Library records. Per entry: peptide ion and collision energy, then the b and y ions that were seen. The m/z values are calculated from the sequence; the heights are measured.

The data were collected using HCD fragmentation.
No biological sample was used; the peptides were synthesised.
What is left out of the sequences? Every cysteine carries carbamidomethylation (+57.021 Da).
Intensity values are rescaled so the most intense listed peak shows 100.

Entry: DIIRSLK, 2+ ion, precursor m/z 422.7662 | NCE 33
[616.414, 100] [y5]
[147.113, 27] [y1]
[585.336, 26] [b5]
[503.330, 22] [y4]
[698.420, 21] [b6]
[365.253, 19] [y6^2]
[229.118, 13] [b2]
[498.303, 12] [b4]
[260.197, 4] [y2]
[308.711, 4] [y5^2]
[347.229, 4] [y3]
[729.498, 3] [y6]
[249.655, 1] [b4^2]

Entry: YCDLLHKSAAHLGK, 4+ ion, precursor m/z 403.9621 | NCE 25
[483.926, 100] [y13^3]
[430.582, 47] [y12^3]
[474.772, 27] [y9^2]
[683.383, 20] [y7]
[531.314, 18] [y10^2]
[406.243, 16] [y8^2]
[204.134, 14] [y2]
[587.856, 13] [y11^2]
[317.218, 12] [y3]
[392.240, 12] [y11^3]
[316.851, 10] [y9^3]
[324.101, 10] [b2]
[645.370, 10] [y12^2]
[439.128, 8] [b3]
[811.478, 7] [y8]
[147.113, 6] [y1]
[342.195, 6] [y7^2]
[454.277, 6] [y4]
[525.314, 6] [y5]
[596.352, 6] [y6]
[227.642, 5] [y4^2]
[432.877, 5] [b11^3]
[354.545, 4] [y10^3]
[552.212, 3] [b4]
[263.161, 2] [y5^2]
[401.681, 2] [b6^2]
[648.811, 2] [b11^2]

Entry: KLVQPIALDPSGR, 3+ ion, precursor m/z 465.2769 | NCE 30
[416.225, 100] [y4]
[715.373, 30] [y7]
[469.313, 27] [b4]
[750.487, 20] [b7]
[531.252, 17] [y5]
[208.616, 16] [y4^2]
[644.336, 10] [y6]
[679.450, 9] [b6]
[319.172, 7] [y3]
[175.119, 4] [y1]
[235.160, 3] [b4^2]
[340.229, 3] [b6^2]
[341.255, 3] [b3]
[978.598, 3] [b9]
[283.687, 2] [b5^2]
[863.571, 2] [b8]
[828.457, 1] [y8]

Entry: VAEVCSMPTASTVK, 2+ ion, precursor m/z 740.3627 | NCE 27
[1081.502, 100] [y10]
[703.398, 89] [y7]
[300.155, 70] [b3]
[921.471, 62] [y9]
[171.113, 37] [b2]
[1180.570, 33] [y11]
[834.439, 25] [y8]
[399.224, 16] [b4]
[541.254, 13] [y10^2]
[1309.613, 12] [y12]
[434.261, 9] [y4]
[590.789, 7] [y11^2]
[147.113, 5] [y1]
[559.254, 5] [b5]
[505.298, 4] [y5]
[347.229, 2] [y3]
[606.346, 2] [y6]
[646.286, 2] [b6]
[777.327, 2] [b7]
[1380.650, 2] [y13]
[655.310, 1] [y12^2]

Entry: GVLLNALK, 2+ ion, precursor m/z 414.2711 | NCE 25
[671.445, 100] [y6]
[558.361, 45] [y5]
[157.097, 28] [b2]
[445.277, 25] [y4]
[336.226, 17] [y6^2]
[270.181, 9] [b3]
[147.113, 4] [y1]
[331.234, 4] [y3]
[260.197, 3] [y2]

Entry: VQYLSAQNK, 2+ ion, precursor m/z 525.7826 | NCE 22
[228.134, 100] [b2]
[823.431, 81] [y7]
[547.283, 24] [y5]
[391.198, 20] [b3]
[660.367, 19] [y6]
[476.248, 13] [y8^2]
[460.251, 6] [y4]
[504.282, 6] [b4]
[261.156, 3] [y2]
[389.214, 2] [y3]
[412.219, 2] [y7^2]
[951.489, 2] [y8]
[591.314, 1] [b5]

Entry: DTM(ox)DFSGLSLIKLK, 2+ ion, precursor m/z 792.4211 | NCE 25
[958.630, 100] [y9]
[684.384, 97] [y12^2]
[734.908, 81] [y13^2]
[388.292, 61] [y3]
[479.144, 53] [b4]
[1105.698, 53] [y10]
[1220.725, 51] [y11]
[871.598, 46] [y8]
[701.492, 39] [y6]
[260.197, 36] [y2]
[626.213, 30] [b5]
[147.113, 27] [y1]
[501.376, 19] [y4]
[883.350, 18] [b8]
[713.245, 15] [b6]
[364.117, 14] [b3]
[1196.550, 13] [b11]
[1437.729, 12] [b13]
[553.353, 8] [y10^2]
[217.082, 7] [b2]
[614.460, 6] [y5]
[1367.760, 5] [y12]

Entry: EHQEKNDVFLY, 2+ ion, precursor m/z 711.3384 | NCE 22
[620.801, 100] [b10^2]
[564.259, 40] [b9^2]
[295.165, 32] [y2]
[1127.512, 24] [b9]
[267.109, 20] [b2]
[980.443, 20] [b8]
[1155.568, 16] [y9]
[442.234, 12] [y3]
[182.081, 8] [y1]
[490.725, 8] [b8^2]
[646.817, 8] [y10^2]
[1027.510, 8] [y8]
[395.167, 4] [b3]
[881.375, 4] [b7]

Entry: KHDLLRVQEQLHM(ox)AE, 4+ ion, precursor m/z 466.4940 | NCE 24
[572.638, 100] [b14^3]
[148.060, 47] [y1]
[548.959, 41] [b13^3]
[616.276, 30] [y5]
[503.192, 21] [y4]
[560.317, 19] [b9^2]
[366.133, 14] [y3]
[607.356, 13] [b5]
[624.346, 13] [b10^2]
[372.671, 11] [y6^2]
[495.796, 10] [b8^2]
[499.948, 8] [b12^3]
[373.880, 6] [b9^3]
[381.188, 6] [b3]
[494.272, 6] [b4]
[382.232, 5] [b6^2]
[578.958, 5] [y14^3]
[416.567, 4] [b10^3]
[680.888, 4] [b11^2]
[763.457, 4] [b6]
[191.098, 3] [b3^2]
[219.098, 3] [y2]
[266.161, 3] [b2]
[437.192, 3] [y7^2]
[685.348, 3] [y11^2]
[749.418, 3] [b12^2]
[304.182, 2] [b5^2]
[330.866, 2] [b8^3]
[247.640, 1] [b4^2]
[741.890, 1] [y12^2]